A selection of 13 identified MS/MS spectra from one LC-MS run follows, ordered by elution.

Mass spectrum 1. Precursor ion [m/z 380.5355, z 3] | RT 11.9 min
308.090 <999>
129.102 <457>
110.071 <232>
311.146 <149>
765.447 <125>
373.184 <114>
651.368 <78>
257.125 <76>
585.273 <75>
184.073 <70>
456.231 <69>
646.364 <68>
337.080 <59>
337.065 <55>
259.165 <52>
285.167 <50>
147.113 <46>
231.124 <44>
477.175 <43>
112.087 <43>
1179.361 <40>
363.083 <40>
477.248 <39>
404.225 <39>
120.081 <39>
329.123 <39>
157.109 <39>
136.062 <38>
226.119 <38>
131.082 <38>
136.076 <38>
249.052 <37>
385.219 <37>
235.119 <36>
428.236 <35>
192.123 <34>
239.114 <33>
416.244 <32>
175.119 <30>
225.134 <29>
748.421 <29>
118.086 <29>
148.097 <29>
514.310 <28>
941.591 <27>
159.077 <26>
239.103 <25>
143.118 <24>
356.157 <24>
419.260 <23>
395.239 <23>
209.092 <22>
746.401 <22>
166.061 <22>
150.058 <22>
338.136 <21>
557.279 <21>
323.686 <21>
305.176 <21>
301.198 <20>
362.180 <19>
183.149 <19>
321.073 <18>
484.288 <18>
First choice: RQNGEAVKTH (0.90)
Calculated mass: 1138.5843 Da
Error: +0.3 ppm
Cleavages seen: 6 of 9
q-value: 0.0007
Measured neutral mass: 1138.585 Da
Peak assignments: 257.125: y2 +TH; 385.219: y3 +K; 484.288: y4 +V; 285.167: b2 +RQ; 456.231: b4 +NG; 585.273: b5 +E; 239.114: y2-H2O; 428.236: a4; 557.279: a5; 110.071: immonium H; 112.087: immonium R-NH3

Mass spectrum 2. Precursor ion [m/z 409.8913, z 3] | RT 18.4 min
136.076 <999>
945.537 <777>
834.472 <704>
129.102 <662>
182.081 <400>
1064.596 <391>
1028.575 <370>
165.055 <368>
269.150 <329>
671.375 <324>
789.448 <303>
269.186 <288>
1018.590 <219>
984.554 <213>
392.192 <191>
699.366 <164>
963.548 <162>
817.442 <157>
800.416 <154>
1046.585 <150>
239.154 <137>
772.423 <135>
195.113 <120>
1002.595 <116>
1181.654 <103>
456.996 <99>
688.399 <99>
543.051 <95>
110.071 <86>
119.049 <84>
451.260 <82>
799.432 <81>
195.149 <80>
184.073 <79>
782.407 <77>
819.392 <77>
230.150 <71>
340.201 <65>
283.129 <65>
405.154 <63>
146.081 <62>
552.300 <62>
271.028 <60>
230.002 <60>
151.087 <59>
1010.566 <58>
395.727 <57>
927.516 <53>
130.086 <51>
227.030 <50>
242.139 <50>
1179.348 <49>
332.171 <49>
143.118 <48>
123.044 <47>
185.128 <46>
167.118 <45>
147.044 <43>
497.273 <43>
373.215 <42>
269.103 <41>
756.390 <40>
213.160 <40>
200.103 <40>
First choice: AQRRGFTKTY (0.90)
Calculated mass: 1226.6520 Da
Error: +0.1 ppm
Cleavages seen: 4 of 9
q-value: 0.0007
Measured neutral mass: 1226.652 Da
Peak assignments: 182.081: y1 +Y; 283.129: y2 +T; 200.103: b2 +AQ; 817.442: b7; 945.537: b8 +K; 1046.585: b9 +T; 552.300: b5-NH3; 699.366: b6-NH3; 799.432: b7-H2O; 800.416: b7-NH3; 789.448: a7; 1018.590: a9; 136.076: immonium Y

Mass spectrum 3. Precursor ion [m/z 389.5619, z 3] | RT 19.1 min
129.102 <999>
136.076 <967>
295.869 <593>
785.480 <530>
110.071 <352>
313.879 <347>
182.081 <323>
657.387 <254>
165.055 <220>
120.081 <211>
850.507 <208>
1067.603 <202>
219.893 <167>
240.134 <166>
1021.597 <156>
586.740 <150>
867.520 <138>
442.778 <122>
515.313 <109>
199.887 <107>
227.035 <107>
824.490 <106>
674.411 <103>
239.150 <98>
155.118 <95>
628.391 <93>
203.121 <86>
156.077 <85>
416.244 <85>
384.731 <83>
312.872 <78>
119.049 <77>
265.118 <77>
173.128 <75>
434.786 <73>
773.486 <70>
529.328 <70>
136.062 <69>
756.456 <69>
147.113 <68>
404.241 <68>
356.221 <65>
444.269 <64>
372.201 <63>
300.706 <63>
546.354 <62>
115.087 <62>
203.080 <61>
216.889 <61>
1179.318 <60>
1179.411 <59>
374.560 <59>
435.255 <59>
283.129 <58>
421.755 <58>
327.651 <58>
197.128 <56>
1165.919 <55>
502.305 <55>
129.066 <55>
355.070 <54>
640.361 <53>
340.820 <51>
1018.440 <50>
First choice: VMRKLQKTY (0.99)
Calculated mass: 1165.6641 Da
Error: -0.2 ppm
Cleavages seen: 6 of 8
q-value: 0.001
Measured neutral mass: 1165.664 Da
Peak assignments: 182.081: y1 +Y; 283.129: y2 +T; 1067.603: y8; 515.313: b4; 628.391: b5 +L; 756.456: b6 +Q; 442.778: b7^2 +K; 265.118: y2-H2O; 867.520: b7-NH3; 203.121: a2; 416.244: MRK internal; 529.328: MRKL internal; 136.076: immonium Y

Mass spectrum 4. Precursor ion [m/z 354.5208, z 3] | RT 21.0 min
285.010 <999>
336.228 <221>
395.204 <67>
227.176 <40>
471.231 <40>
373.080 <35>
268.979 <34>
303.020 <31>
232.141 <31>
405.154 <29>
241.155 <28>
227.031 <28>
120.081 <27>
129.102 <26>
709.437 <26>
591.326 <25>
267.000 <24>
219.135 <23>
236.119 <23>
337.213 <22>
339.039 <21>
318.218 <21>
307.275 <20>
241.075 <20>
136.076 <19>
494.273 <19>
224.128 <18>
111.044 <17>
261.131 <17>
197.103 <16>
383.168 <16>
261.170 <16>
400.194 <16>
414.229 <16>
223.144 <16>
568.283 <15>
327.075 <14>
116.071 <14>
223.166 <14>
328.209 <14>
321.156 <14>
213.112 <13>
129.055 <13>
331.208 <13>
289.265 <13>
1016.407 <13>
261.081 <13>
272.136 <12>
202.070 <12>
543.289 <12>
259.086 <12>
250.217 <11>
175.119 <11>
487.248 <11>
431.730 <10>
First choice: AQRDPVGRY (0.90)
Calculated mass: 1060.5414 Da
Error: -0.8 ppm
Cleavages seen: 4 of 8
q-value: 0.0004
Measured neutral mass: 1060.541 Da
Peak assignments: 395.204: y3 +GRY; 494.273: y4 +V; 591.326: y5 +P; 431.730: y7^2 +RD; 471.231: b4; 236.119: b4^2; 568.283: b5 +P; 321.156: y2-NH3; 487.248: y8-NH3^2; 328.209: a3; 136.076: immonium Y

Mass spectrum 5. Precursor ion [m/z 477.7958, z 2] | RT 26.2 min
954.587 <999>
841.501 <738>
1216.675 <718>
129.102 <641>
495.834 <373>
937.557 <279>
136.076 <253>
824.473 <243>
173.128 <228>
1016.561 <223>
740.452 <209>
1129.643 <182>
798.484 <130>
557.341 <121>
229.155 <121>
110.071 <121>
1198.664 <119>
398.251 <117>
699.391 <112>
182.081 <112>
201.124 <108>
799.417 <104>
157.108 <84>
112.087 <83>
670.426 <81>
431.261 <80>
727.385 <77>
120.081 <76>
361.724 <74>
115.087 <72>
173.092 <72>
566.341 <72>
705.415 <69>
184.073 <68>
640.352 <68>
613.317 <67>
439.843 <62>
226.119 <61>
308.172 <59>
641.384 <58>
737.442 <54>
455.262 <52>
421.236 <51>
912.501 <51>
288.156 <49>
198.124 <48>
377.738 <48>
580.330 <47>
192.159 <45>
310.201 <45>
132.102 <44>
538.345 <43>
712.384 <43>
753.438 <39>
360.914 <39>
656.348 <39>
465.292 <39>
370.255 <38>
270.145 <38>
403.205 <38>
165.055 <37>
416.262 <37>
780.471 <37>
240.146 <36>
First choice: RQLPARTL (0.90)
Calculated mass: 953.5770 Da
Error: -0.0 ppm
Cleavages seen: 6 of 7
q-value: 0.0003
Measured neutral mass: 953.577 Da
Peak assignments: 132.102: y1 +L; 557.341: y5; 670.426: y6 +L; 798.484: y7 +Q; 398.251: b3 +RQL; 566.341: b5 +PA; 361.724: b6^2 +R; 780.471: y7-H2O; 705.415: b6-NH3; 370.255: a3; 538.345: a5; 954.587: parent; 112.087: immonium R-NH3

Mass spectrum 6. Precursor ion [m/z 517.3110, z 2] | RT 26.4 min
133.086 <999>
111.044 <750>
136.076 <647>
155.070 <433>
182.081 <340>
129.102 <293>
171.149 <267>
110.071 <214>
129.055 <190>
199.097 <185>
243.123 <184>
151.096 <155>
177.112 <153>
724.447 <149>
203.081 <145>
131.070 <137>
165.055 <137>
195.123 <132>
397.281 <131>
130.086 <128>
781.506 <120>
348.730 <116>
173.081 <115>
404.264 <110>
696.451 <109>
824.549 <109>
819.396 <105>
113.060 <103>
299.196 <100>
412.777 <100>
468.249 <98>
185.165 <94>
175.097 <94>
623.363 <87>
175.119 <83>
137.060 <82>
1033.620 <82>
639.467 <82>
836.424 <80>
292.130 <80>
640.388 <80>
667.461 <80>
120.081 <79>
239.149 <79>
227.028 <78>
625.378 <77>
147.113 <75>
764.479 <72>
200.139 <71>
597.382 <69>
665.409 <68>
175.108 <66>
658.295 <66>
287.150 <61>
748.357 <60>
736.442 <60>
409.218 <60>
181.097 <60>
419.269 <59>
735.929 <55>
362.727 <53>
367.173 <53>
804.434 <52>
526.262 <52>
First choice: VIRKGLNAY (0.90)
Calculated mass: 1032.6080 Da
Error: -0.5 ppm
Cleavages seen: 3 of 8
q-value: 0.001
Measured neutral mass: 1032.607 Da
Peak assignments: 182.081: y1 +Y; 667.461: b6; 781.506: b7 +N; 804.434: y7-NH3; 764.479: b7-NH3; 185.165: a2; 639.467: a6; 1033.620: parent; 136.076: immonium Y

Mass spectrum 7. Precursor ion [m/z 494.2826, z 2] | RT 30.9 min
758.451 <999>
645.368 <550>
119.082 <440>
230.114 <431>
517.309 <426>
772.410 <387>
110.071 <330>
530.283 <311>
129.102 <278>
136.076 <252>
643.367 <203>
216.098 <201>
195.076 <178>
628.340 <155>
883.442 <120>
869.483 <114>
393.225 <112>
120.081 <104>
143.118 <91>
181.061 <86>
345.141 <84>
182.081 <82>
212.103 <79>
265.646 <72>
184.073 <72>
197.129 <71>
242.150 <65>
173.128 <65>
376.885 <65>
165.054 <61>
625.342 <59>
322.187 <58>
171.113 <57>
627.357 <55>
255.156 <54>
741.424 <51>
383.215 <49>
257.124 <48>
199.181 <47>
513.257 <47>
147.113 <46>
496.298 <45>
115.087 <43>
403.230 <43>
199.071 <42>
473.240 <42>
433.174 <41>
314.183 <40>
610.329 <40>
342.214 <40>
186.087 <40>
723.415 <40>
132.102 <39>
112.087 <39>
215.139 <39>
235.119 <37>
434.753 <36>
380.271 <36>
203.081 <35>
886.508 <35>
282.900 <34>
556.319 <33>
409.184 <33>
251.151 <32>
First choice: TQLQGTRAL (0.99)
Calculated mass: 986.5509 Da
Error: -0.2 ppm
Cleavages seen: 5 of 8
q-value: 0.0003
Measured neutral mass: 986.551 Da
Peak assignments: 132.102: y1 +L; 517.309: y5; 645.368: y6 +Q; 758.451: y7 +L; 886.508: y8 +Q; 230.114: b2 +TQ; 342.214: y3-NH3; 627.357: y6-H2O; 628.340: y6-NH3; 314.183: y6-H2O^2; 741.424: y7-NH3; 869.483: y8-NH3; 434.753: y8-H2O^2; 212.103: b2-H2O; 112.087: immonium R-NH3

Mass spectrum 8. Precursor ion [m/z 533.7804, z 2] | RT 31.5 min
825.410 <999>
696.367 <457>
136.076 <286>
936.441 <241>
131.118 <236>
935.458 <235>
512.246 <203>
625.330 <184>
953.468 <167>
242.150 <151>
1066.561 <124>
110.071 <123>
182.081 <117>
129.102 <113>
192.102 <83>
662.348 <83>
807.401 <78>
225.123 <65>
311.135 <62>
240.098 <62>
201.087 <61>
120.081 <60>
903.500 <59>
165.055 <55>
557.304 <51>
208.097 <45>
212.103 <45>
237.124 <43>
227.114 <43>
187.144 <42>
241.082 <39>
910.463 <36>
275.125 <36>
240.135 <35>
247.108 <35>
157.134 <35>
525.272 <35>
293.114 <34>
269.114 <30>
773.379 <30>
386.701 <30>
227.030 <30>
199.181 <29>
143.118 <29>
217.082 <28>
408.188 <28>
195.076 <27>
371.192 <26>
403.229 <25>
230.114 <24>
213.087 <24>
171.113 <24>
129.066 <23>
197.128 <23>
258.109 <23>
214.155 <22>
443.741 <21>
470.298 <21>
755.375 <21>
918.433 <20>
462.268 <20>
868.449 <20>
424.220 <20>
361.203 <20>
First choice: IQEALSRSY (0.99)
Calculated mass: 1065.5455 Da
Error: +0.7 ppm
Cleavages seen: 7 of 8
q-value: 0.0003
Measured neutral mass: 1065.546 Da
Peak assignments: 182.081: y1 +Y; 269.114: y2 +S; 512.246: y4 +SR; 625.330: y5 +L; 696.367: y6 +A; 825.410: y7 +E; 953.468: y8 +Q; 242.150: b2 +IQ; 371.192: b3 +E; 408.188: y3-NH3; 807.401: y7-H2O; 935.458: y8-H2O; 936.441: y8-NH3; 225.123: b2-NH3; 424.220: b4-H2O; 868.449: b8-NH3; 214.155: a2; 525.272: parent-NH3^2; 201.087: EA internal; 230.114: QE-CO internal; 240.098: QE-H2O internal; 258.109: QE internal; 136.076: immonium Y

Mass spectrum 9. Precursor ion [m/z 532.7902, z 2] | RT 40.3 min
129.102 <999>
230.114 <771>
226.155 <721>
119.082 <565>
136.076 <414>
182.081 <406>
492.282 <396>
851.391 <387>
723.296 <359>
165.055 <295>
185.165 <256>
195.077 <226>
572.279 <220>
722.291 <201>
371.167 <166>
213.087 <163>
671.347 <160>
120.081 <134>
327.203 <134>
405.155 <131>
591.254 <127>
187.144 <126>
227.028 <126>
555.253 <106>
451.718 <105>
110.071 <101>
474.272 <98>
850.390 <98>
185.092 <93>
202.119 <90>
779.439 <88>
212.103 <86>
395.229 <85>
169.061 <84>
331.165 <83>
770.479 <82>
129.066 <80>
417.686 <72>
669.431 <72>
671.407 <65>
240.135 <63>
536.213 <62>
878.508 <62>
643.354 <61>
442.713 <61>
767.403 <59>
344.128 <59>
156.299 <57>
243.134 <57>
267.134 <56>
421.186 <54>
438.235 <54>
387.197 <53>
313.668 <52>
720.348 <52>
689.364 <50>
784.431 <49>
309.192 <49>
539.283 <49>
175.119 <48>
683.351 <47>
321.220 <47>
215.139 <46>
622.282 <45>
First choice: KQSNNVLVY (0.90)
Calculated mass: 1063.5662 Da
Error: -0.3 ppm
Cleavages seen: 4 of 8
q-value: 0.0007
Measured neutral mass: 1063.566 Da
Peak assignments: 182.081: y1 +Y; 572.279: b5; 671.347: b6 +V; 784.431: b7 +L; 240.135: b2-NH3; 555.253: b5-NH3; 767.403: b7-NH3; 643.354: a6; 136.076: immonium Y

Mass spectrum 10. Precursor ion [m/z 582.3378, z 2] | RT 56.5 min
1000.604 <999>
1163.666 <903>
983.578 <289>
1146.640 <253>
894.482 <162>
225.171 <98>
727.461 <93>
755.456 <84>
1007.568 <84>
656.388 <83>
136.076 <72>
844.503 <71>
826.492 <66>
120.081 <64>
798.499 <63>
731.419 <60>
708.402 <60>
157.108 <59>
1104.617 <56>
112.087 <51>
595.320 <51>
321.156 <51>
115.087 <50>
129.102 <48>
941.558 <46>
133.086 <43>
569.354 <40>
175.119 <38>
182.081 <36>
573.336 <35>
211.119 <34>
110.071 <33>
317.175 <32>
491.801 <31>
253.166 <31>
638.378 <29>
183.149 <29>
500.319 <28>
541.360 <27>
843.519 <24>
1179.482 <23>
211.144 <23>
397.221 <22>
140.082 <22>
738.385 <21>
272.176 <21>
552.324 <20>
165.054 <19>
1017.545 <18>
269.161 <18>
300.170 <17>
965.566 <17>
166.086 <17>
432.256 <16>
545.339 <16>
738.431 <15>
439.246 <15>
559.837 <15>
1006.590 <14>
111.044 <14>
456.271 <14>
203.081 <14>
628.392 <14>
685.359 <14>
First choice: RLWISVARY (0.99)
Calculated mass: 1162.6611 Da
Error: -0.1 ppm
Cleavages seen: 8 of 8
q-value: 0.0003
Measured neutral mass: 1162.661 Da
Peak assignments: 182.081: y1 +Y; 595.320: y5; 708.402: y6 +I; 894.482: y7 +W; 1007.568: y8 +L; 456.271: b3 +RLW; 569.354: b4 +I; 656.388: b5 +S; 755.456: b6 +V; 826.492: b7 +A; 491.801: b8^2 +R; 321.156: y2-NH3; 253.166: b2-NH3; 439.246: b3-NH3; 552.324: b4-NH3; 638.378: b5-H2O; 738.431: b6-NH3; 965.566: b8-NH3; 541.360: a4; 628.392: a5; 727.461: a6; 798.499: a7; 573.336: parent-H2O^2; 1163.666: parent; 112.087: immonium R-NH3; 136.076: immonium Y

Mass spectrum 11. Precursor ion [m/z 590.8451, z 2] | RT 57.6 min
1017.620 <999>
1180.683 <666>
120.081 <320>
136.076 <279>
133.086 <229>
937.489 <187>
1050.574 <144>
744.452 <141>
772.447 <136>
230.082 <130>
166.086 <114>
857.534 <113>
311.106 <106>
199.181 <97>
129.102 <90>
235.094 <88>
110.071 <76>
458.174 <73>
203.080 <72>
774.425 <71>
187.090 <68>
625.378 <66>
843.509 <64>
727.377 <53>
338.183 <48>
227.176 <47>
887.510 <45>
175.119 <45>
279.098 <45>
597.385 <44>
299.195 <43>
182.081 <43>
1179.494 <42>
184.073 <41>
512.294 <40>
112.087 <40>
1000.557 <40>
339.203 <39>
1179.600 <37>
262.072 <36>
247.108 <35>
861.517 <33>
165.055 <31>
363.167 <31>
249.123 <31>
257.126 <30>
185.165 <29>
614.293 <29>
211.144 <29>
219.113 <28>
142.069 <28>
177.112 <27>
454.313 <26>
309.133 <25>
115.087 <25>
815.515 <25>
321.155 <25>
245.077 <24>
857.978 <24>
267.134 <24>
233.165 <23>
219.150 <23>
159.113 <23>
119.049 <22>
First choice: ILARLFERY (0.99)
Calculated mass: 1179.6764 Da
Error: -0.7 ppm
Cleavages seen: 5 of 8
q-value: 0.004
Measured neutral mass: 1179.676 Da
Peak assignments: 182.081: y1 +Y; 338.183: y2 +R; 614.293: y4 +FE; 727.377: y5 +L; 227.176: b2 +IL; 454.313: b4 +AR; 843.509: b7 +LFE; 321.155: y2-NH3; 937.489: y7-NH3; 1050.574: y8-NH3; 219.150: b4-NH3^2; 199.181: a2; 815.515: a7; 1180.683: parent; 112.087: immonium R-NH3; 120.081: immonium F; 136.076: immonium Y

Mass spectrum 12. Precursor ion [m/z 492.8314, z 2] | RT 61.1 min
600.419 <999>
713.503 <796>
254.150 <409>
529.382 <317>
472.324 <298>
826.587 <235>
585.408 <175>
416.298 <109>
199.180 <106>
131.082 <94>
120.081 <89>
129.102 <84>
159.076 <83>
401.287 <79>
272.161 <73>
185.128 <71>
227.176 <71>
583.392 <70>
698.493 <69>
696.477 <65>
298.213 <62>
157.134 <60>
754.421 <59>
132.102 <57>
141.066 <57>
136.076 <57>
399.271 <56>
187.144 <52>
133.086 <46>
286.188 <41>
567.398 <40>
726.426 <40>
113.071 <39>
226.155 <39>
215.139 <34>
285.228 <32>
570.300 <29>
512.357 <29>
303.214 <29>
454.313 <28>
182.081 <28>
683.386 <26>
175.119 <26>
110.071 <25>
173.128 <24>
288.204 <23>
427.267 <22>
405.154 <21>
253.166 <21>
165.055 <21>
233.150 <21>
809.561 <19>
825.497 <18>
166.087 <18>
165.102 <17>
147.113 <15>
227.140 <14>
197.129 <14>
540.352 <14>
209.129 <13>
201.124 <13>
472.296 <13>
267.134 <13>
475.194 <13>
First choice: GTLLALLRK (0.99)
Calculated mass: 983.6492 Da
Error: -0.9 ppm
Cleavages seen: 7 of 8
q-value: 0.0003
Measured neutral mass: 983.648 Da
Peak assignments: 147.113: y1 +K; 303.214: y2 +R; 416.298: y3 +L; 529.382: y4 +L; 600.419: y5 +A; 713.503: y6 +L; 826.587: y7 +L; 159.076: b2 +GT; 272.161: b3 +L; 129.102: y1-H2O; 286.188: y2-NH3; 399.271: y3-NH3; 512.357: y4-NH3; 583.392: y5-NH3; 696.477: y6-NH3; 809.561: y7-NH3; 141.066: b2-H2O; 254.150: b3-H2O; 131.082: a2; 157.134: LA-CO internal; 185.128: LA internal; 187.144: TL-CO internal; 197.129: TL-H2O internal; 199.180: LL-CO internal; 215.139: TL internal; 227.176: LL internal; 298.213: LLA internal; 454.313: ALLR internal

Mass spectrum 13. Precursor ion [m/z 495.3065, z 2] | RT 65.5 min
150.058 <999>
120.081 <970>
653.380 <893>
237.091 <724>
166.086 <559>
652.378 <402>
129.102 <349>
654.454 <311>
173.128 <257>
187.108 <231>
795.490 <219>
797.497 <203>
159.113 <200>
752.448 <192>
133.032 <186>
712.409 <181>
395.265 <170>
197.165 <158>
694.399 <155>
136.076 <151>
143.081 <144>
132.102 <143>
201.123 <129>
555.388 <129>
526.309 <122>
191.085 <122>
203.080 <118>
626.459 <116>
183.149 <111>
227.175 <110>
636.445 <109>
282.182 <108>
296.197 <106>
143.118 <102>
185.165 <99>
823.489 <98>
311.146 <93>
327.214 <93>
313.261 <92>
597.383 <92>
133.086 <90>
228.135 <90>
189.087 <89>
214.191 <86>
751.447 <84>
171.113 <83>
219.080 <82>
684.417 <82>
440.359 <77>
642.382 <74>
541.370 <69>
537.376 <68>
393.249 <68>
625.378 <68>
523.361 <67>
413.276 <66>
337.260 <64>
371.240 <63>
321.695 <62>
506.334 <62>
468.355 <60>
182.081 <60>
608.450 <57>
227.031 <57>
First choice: KILLSVVSM (0.99)
Calculated mass: 988.5991 Da
Error: -0.6 ppm
Cleavages seen: 5 of 8
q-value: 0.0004
Measured neutral mass: 988.598 Da
Peak assignments: 150.058: y1 +M; 237.091: y2 +S; 468.355: b4; 555.388: b5 +S; 654.454: b6 +V; 219.080: y2-H2O; 337.260: b3-H2O; 537.376: b5-H2O; 636.445: b6-H2O; 214.191: a2; 440.359: a4; 626.459: a6; 413.276: LLSV internal

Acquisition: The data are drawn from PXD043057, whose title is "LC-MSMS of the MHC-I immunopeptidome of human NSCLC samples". Sample organism: Homo sapiens. Experimental condition: material: lung tumor tissue; clinical group: non-small cell lung carcinoma; extract: MHC class I immunoprecipitation (W6/32), eluted peptides. The peptides were measured without protease digestion. MS instrument: orbitrap.